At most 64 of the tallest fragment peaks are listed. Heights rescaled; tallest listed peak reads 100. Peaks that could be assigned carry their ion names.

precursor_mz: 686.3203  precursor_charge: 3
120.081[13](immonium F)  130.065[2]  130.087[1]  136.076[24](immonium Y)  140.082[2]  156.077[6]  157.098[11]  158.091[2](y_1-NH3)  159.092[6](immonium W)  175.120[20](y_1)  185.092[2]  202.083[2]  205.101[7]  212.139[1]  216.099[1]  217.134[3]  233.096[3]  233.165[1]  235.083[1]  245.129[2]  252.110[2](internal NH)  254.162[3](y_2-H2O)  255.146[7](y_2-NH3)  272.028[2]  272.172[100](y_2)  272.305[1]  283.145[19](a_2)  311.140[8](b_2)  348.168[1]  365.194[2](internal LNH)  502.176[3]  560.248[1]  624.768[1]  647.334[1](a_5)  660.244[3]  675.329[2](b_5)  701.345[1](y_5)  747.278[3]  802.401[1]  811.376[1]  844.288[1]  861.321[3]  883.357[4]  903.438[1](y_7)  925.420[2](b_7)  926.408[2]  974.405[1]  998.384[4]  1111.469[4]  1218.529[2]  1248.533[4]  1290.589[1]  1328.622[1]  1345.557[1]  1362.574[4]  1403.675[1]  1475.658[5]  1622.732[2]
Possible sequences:
* YFLNHIDQTTTWQDPR with a sodium ion in place of a proton (+21.982 Da); the site is not settled, low
Observed mass: 2055.939 Da

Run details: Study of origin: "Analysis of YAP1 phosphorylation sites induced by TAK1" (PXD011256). The sample analysed here came from Homo sapiens. Digest: trypsin. Precursors were fragmented using HCD; instrument: LTQ Orbitrap Elite.